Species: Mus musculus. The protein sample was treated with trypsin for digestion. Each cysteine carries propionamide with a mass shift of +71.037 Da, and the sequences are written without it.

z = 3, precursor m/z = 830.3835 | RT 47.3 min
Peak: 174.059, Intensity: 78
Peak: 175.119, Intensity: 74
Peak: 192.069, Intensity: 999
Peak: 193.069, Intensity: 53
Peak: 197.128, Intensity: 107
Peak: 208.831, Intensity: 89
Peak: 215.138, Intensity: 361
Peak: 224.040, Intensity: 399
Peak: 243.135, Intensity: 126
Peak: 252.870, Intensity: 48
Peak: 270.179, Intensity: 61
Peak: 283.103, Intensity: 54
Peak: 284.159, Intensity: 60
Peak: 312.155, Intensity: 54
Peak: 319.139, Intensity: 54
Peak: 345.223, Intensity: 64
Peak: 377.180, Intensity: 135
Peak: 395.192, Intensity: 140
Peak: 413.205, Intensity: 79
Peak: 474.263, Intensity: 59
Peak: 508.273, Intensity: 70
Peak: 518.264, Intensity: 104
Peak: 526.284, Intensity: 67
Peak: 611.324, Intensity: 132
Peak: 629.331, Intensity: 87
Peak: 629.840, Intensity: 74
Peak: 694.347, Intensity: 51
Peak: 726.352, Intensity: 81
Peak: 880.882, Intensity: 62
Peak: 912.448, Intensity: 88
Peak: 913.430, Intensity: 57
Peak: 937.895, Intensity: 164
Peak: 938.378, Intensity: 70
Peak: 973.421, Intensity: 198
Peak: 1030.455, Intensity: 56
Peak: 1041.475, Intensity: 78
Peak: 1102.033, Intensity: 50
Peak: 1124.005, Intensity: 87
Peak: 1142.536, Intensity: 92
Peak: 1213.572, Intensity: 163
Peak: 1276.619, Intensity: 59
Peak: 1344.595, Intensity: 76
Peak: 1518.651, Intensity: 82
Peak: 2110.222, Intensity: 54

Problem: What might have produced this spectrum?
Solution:
1. EISTLANNQCMATESVDHELGR - very high

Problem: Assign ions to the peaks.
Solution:
y1	175.119
y3	345.223
y4	474.263
y5	611.324
y6	726.352
y8	912.448
y9	1041.475
y10	1142.536
y11	1213.572
y12	1344.595
y13	1518.651
y15++	880.882
y16++	937.895
y17++	973.421
y20++	1124.005
b2	243.135
b3-H2O	312.155
b4-H2O	413.205
b5-H2O	526.284
a2	215.138

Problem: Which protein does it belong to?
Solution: Histone-lysine N-methyltransferase EHMT1 (Ehmt1, Q5DW34), residues 531 to 552.